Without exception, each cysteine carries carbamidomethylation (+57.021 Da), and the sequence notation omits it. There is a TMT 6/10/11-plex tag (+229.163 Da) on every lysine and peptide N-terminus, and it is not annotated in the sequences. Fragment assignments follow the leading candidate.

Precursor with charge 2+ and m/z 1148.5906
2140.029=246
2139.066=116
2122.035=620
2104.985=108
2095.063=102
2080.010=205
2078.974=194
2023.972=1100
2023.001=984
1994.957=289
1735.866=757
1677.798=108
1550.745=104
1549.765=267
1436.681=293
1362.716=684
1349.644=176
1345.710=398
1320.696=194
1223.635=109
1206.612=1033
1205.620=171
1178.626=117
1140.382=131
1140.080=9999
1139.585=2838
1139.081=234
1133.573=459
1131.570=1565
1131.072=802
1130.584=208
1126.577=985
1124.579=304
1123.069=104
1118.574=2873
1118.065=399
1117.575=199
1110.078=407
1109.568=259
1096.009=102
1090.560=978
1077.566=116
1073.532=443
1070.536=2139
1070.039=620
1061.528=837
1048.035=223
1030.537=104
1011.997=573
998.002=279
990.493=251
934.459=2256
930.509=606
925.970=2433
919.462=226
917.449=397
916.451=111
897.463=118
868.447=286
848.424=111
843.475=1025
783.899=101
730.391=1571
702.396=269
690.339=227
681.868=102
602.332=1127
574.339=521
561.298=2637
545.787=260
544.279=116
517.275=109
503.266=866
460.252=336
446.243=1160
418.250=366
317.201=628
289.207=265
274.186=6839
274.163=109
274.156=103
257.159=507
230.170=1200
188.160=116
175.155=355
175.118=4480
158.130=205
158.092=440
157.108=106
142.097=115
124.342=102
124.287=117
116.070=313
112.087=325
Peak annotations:
mz,ion
175.118,y1
274.186,y2
460.252,y4
561.298,y5
690.339,y6
934.459,y8
1090.560,y9
545.787,y9++
783.899,y13++
897.463,y15++
925.970,y16++
990.493,y17++
317.201,b1
446.243,b2
503.266,b3
602.332,b4
730.391,b5
843.475,b6
930.509,b7
1077.566,b8
1206.612,b9
1362.716,b10
681.868,b10++
1735.866,b13
868.447,b13++
2023.001,b16
1011.997,b16++
2122.035,b17
1061.528,b17++
157.108,y1-H2O
158.092,y1-NH3
257.159,y2-NH3
544.279,y5-NH3
916.451,y8-H2O
1073.532,y9-NH3
1349.644,y11-NH3
1436.681,y12-NH3
1549.765,y13-NH3
1677.798,y14-NH3
1345.710,b10-NH3
289.207,a1
418.250,a2
574.339,a4
702.396,a5
1178.626,a9
1139.585,prec-H2O++
1140.080,prec-NH3++
112.087,R-NH3 immonium
230.170,tag ion
Proposed peptide: SEGVQLSFERPFETGEVR
Confidence in the match: 99%
Other candidates: nothing close
Modifications: only the fixed ones
Molecular formula: C98[13C]4H159N26[15N]O33
Precursor mass error: -1.4 ppm
Source protein: TonB-dependent receptor (D0Y83_08845, A0A222EW14)
Position in protein: 378-395
Organism: Qipengyuania flava
Order not fixed by the main ion series: P11-F12, G15-E16

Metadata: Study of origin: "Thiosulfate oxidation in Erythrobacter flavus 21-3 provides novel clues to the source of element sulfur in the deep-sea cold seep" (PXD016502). The sample was prepared from Qipengyuania flava. The study asks how the cold-seep bacterium Erythrobacter flavus 21-3, which lacks the Sox complex, oxidises thiosulfate and makes zero-valent sulfur. TMT proteomics compared cells grown in 2216E medium with or without 40 mM thiosulfate, harvested at 18 h and 36 h, in three biological replicates. Candidate genes were then tested with knockout mutants. Cells lysed in 8 M urea with sonication, reduced, alkylated and digested with trypsin; TMT labelled; high-pH reversed-phase fractionation into 18 fractions; nanoLC-MS/MS on a Q Exactive Plus with an EASY-nLC 1000. Sample conditions: strain: 21-3; genome: CP032228; material: cells; genotype: wild type; medium: 2216E marine broth in artificial seawater. The digest was prepared with trypsin. MS2 spectra: HCD, acquired on Q Exactive Plus.